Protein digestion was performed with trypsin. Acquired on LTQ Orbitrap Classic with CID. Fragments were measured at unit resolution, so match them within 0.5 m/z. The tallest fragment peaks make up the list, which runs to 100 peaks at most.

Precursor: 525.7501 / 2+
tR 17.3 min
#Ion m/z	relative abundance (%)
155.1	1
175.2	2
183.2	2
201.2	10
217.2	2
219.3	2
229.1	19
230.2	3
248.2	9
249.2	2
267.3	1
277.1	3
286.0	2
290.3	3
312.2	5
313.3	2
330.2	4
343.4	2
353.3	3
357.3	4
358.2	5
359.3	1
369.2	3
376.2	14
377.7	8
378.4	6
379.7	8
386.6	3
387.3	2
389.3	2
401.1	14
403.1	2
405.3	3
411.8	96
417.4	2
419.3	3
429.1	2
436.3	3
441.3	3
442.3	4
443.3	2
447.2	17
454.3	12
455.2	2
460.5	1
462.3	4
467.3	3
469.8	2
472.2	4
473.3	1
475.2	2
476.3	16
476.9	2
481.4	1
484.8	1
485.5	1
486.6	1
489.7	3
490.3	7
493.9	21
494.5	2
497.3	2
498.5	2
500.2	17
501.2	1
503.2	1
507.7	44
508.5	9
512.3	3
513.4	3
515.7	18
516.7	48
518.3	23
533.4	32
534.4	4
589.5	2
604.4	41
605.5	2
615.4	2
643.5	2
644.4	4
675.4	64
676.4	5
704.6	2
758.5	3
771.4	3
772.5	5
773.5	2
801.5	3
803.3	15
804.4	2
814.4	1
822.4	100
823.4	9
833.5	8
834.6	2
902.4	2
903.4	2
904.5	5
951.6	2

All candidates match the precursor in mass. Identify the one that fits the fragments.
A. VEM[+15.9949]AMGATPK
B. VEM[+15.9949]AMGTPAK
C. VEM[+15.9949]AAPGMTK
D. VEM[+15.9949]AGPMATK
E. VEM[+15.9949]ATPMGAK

C, sequence VEM[+15.9949]AAPGMTK.

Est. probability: 0.99
Interpreted peaks: y2 = 248.2, y4 = 436.3, y5 = 533.4, y6 = 604.4, y7 = 675.4, y8 = 822.4, y8^2 = 411.8, y9^2 = 476.3, b2 = 229.1, b3 = 376.2, b4 = 447.2, b5 = 518.3, b6 = 615.4, b8 = 803.3, b9 = 904.5, b3-H2O = 358.2, b4-H2O = 429.1, a2 = 201.2, precursor-H2O^2 = 516.7, b3-H2O M+1 = 359.3, y5 M+1 = 534.4, y6 M+1 = 605.5, y7 M+1 = 676.4, y8 M+1 = 823.4